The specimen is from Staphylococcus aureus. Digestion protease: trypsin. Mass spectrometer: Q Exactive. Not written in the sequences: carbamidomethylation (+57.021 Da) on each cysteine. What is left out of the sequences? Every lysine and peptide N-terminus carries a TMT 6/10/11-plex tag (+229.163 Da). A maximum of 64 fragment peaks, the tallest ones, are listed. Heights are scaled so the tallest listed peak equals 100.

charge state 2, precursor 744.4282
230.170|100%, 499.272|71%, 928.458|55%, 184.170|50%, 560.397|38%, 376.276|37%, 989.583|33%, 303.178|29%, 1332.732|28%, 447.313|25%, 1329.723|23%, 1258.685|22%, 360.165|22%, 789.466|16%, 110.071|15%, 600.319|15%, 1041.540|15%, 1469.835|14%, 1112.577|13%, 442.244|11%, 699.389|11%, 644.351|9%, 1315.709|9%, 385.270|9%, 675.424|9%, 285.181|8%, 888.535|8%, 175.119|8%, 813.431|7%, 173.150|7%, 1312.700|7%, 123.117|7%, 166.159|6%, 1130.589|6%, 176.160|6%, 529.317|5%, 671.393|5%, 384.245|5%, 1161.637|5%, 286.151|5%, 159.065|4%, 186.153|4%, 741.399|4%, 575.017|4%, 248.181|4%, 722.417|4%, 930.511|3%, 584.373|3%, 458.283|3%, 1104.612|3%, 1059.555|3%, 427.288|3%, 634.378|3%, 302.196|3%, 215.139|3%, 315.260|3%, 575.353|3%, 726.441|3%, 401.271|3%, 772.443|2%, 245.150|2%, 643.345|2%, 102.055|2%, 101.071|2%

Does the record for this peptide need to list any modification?
None.

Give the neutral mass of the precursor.
1486.842 Da, i.e. (m/z − 1.00728) × 2.

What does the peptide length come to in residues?
10 amino acid residues.

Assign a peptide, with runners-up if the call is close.
PGDTVNDIAK - 0.99

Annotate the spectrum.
[(230.170, "cleaved tag"), (376.276, "y1"), (384.245, "b2"), (447.313, "y2"), (499.272, "b3"), (560.397, "y3"), (600.319, "b4"), (671.393, "a5"), (675.424, "y4"), (699.389, "b5"), (772.443, "y5-17"), (789.466, "y5"), (813.431, "b6"), (888.535, "y6"), (928.458, "b7"), (989.583, "y7"), (1041.540, "b8"), (1104.612, "y8"), (1112.577, "b9"), (1161.637, "y9")]

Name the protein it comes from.
Immunoglobulin G-binding protein A (spa, P38507), residues 419 to 428 (other genes whose proteins hold it: 64).

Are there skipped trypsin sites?
None.

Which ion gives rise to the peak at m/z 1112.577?
m/z 1112.577: b9, the first 9 residues (PGDTVNDIA), charge 1+.

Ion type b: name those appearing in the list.
b2, b3, b4, b5, b6, b7, b8 and b9.